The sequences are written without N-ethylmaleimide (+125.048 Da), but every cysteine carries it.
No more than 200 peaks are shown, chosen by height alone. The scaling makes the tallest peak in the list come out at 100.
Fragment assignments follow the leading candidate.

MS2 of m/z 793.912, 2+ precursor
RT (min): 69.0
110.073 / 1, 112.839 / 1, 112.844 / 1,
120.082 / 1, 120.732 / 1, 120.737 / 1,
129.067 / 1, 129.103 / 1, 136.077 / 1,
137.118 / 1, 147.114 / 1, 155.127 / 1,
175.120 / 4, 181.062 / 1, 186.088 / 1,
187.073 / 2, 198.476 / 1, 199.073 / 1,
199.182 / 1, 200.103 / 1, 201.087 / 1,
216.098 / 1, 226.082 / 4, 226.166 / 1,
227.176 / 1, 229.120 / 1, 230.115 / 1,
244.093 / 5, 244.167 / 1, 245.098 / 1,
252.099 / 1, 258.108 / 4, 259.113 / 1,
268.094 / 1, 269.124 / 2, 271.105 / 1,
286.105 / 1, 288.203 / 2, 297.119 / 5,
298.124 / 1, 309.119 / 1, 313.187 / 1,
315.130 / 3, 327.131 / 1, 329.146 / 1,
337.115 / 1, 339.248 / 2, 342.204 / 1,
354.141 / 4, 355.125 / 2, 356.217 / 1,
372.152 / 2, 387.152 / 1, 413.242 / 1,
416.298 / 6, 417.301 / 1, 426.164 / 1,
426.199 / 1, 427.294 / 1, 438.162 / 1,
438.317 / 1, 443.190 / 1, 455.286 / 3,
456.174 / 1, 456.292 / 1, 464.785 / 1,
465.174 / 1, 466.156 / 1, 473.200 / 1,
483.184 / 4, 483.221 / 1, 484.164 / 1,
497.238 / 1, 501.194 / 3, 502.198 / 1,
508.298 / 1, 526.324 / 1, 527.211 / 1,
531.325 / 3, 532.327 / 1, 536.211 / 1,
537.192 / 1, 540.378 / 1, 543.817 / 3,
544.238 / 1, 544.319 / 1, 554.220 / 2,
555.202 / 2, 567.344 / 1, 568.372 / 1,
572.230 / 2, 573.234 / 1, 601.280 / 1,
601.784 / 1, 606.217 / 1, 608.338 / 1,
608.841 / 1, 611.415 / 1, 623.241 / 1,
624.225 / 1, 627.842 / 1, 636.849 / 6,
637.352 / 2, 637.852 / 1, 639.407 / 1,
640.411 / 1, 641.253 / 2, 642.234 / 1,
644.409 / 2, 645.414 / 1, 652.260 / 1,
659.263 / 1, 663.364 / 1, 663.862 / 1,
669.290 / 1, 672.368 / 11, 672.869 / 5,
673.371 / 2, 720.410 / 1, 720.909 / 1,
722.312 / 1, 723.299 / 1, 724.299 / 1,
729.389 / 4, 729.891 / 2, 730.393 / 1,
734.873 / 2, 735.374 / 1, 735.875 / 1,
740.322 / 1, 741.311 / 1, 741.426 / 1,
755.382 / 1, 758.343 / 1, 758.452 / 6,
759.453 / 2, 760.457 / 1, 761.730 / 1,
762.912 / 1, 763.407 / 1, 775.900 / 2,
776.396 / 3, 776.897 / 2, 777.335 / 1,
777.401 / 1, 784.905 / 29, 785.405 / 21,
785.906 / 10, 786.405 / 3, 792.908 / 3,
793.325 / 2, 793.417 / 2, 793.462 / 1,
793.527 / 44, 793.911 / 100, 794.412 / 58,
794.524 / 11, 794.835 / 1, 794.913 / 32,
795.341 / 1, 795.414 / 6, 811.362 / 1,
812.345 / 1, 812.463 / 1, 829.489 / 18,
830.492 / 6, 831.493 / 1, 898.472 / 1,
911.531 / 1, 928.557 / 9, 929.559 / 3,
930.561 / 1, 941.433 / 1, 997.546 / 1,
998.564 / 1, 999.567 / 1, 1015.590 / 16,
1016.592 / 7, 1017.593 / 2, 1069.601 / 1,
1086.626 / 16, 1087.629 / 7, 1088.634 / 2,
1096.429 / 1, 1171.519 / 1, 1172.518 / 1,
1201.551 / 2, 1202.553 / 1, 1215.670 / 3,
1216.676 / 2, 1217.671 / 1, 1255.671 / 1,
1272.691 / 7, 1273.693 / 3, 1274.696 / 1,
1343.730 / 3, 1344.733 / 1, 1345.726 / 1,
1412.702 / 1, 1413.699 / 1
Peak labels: 129.07 int(AG), 175.12 y1, 186.09 int(NA), 187.07 int(GE), 201.09 int(EA), 216.10 a2, 226.08 b2-18, 229.12 int(LD), 244.09 b2, 245.10 b2 iso1, 258.11 int(AGE), 259.11 int(AGE) iso1, 288.20 y2, 297.12 b3-18, 298.12 b3-18 iso1, 315.13 b3, 329.15 int(AGEA), 354.14 b4-18, 355.13 b4-17, 372.15 b4, 416.30 y3, 417.30 y3 iso1, 464.79 y8^2, 473.20 a5, 483.18 b5-18, 484.16 b5-17, 501.19 b5, 502.20 b5 iso1, 508.30 y9^2, 531.33 y4, 532.33 y4 iso1, 543.82 y10^2, 544.24 a6, 544.32 y10^2 iso1, 554.22 b6-18, 555.20 b6-17, 572.23 b6, 573.23 b6 iso1, 608.34 y11^2, 608.84 y11^2 iso1, 627.84 y12-18^2, 636.85 y12^2, 637.35 y12^2 iso1, 637.85 y12^2 iso2, 641.25 b7-18, 642.23 b7-17, 644.41 y5, 645.41 y5 iso1, 659.26 b7, 663.36 y13-18^2, 663.86 y13-18^2 iso1, 672.37 y13^2, 672.87 y13^2 iso1, 673.37 y13^2 iso2, 729.39 y14^2, 729.89 y14^2 iso1, 730.39 y14^2 iso2, 740.32 b8-18, 741.31 b8-17, 741.43 y6-17, 758.45 y6, 759.45 y6 iso1, 760.46 y6 iso2, 784.91 precursor-18^2, 785.41 precursor-18^2 iso1, 785.91 precursor-18^2 iso2, 786.41 precursor-18^2 iso3, 793.91 precursor^2, 794.41 precursor^2 iso1, 794.91 precursor^2 iso2, 795.41 precursor^2 iso3, 811.36 b9-18, 812.35 b9-17, 812.46 y7-17, 829.49 y7, 830.49 y7 iso1, 831.49 y7 iso2, 911.53 y8-17, 928.56 y8, 929.56 y8 iso1, 930.56 y8 iso2, 998.56 y9-17, 999.57 y9-17 iso1, 1015.59 y9, 1016.59 y9 iso1, 1017.59 y9 iso2, 1069.60 y10-17, 1086.63 y10, 1087.63 y10 iso1, 1088.63 y10 iso2, 1171.52 b12, 1172.52 b12 iso1, 1215.67 y11, 1216.68 y11 iso1, 1217.67 y11 iso2, 1255.67 y12-17, 1272.69 y12, 1273.69 y12 iso1, 1274.70 y12 iso2, 1343.73 y13, 1344.73 y13 iso1, 1345.73 y13 iso2, 1412.70 b14, 1413.70 b14 iso1
Suggested sequence: ENAGEASVANLDKLR (0.99)
Modified residues: none; Elemental formula: C65H111N21O25; Monoisotopic mass: 1585.8060 Da; Explained intensity: 79%; Backbone bonds with an ion: 14 of 14; Source protein: Succinate dehydrogenase [ubiquinone] flavoprotein subunit, mitochondrial (SdhA, Q94523); Measured neutral mass: 1585.809 Da; Order not fixed by the main ion series: none

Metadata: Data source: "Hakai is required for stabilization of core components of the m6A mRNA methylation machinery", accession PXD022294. Organism: Drosophila melanogaster. Sample conditions: strain: S2R+; material: cells; silac mix: Hakai knockdown (heavy) vs lacZ control knockdown (light), forward. Digest: trypsin. The peptide ions were fragmented by HCD; the mass spectrometer was Q Exactive Plus.